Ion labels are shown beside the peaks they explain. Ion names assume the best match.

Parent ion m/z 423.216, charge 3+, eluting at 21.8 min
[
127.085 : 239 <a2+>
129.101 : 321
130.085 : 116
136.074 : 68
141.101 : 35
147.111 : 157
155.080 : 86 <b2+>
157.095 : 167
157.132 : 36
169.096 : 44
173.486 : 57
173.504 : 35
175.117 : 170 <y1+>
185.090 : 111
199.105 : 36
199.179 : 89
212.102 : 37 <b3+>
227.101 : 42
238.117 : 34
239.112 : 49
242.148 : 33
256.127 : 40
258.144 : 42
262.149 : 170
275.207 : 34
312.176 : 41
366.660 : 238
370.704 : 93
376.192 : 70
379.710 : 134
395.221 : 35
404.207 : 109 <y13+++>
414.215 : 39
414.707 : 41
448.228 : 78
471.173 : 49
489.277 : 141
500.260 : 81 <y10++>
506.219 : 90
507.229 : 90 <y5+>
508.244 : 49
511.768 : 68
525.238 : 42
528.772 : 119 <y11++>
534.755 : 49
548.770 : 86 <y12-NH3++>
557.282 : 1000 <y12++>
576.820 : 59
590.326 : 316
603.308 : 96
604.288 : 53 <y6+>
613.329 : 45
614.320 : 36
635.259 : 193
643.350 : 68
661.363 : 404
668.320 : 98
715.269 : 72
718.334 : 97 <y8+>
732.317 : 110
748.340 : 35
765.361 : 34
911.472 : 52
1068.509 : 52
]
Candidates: {"GPGGPR(me2)GGPSGGMR": "85%", "another sequence or form": "15%"}
Chemical formula: C51H86N20O16S; From protein: Ras GTPase-activating protein-binding protein 1 (G3bp1, P97855); Protein's organism: Mus musculus; Order not fixed by the main ion series: P5-R6, S10-M13

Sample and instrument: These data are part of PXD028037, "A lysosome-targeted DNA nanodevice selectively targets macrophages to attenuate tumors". Source species: Mus musculus. Protein digestion was performed with trypsin. Data were collected with HCD fragmentation on Orbitrap Fusion Lumos.